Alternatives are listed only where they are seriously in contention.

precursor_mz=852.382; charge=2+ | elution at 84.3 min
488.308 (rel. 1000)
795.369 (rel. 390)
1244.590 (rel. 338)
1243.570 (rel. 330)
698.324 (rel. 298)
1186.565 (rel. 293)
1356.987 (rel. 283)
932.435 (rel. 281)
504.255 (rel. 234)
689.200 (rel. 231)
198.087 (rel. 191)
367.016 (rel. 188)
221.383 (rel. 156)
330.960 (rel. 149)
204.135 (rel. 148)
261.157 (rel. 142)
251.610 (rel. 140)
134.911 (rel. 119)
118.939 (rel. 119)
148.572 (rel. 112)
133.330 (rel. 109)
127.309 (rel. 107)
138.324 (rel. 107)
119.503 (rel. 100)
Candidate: GSAMNPVDHPH[Carbamidomethyl]GGGEGK [very low, 15%] or GSAMNPVDHPHGGGEGK[Carbamidomethyl] [very low, 15%] or GSAMNPVDHPHGGGE[Carbamidomethyl]GK [very low, 5%]
The site of the modification is ambiguous.
Neutral mass: 1702.749 Da
Identified fragments under the best match: 204.14 y2; 698.32 y7; 795.37 y8; 932.44 y9; 198.09 b3-H2O

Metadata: Conditions of this sample: organism: Helicobacter pylori. Protease: trypsin.